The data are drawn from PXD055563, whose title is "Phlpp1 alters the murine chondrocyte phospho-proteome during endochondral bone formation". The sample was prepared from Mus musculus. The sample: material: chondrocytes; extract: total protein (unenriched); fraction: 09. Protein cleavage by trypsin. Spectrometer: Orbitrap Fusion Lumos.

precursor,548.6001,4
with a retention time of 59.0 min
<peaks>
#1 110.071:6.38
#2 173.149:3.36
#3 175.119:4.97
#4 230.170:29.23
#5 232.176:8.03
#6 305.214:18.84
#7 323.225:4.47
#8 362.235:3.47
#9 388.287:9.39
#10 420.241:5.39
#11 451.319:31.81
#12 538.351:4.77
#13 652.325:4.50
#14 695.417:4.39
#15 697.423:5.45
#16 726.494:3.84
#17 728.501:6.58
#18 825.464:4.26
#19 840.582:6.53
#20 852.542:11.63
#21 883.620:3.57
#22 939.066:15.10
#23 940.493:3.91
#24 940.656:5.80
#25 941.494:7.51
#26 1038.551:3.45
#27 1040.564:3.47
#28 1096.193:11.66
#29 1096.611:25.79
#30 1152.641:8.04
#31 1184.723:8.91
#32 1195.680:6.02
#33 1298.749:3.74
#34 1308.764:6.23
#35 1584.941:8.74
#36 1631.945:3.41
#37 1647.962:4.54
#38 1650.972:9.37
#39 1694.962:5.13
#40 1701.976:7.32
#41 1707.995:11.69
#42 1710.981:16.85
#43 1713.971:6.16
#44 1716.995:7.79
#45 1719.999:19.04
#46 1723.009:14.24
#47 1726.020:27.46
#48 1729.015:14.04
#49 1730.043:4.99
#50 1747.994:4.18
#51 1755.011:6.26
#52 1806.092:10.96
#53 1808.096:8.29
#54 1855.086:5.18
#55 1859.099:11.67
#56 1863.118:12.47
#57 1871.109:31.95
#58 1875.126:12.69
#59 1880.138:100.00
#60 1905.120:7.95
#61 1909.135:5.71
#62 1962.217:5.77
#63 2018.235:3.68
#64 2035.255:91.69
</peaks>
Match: [TMTpro]-K[TMTpro]DEDVLK[TMTpro]K[TMTpro] (prob. 0.90)
Mods: a TMTpro tag on the N-terminus, a TMTpro tag on K1, a TMTpro tag on K7 and a TMTpro tag on K8 | Chemical formula: C74[13C]28H175N15[15N]8O27 | Bonds covered: 5 of 7 | Protein: ATP-dependent RNA helicase DDX39A (Ddx39a, Q8VDW0) | Position in protein: 155-162 | Species: Mus musculus | Neutral mass: 2190.371 Da | Order taken from the database: K1-D2, E3-D4
Peak annotations:
y1: 451.32
b4: 1096.61
intact tag: 305.21
p²⁺: 1096.19
b2: 852.54
b6: 1308.76
b5: 1195.68
y2: 883.62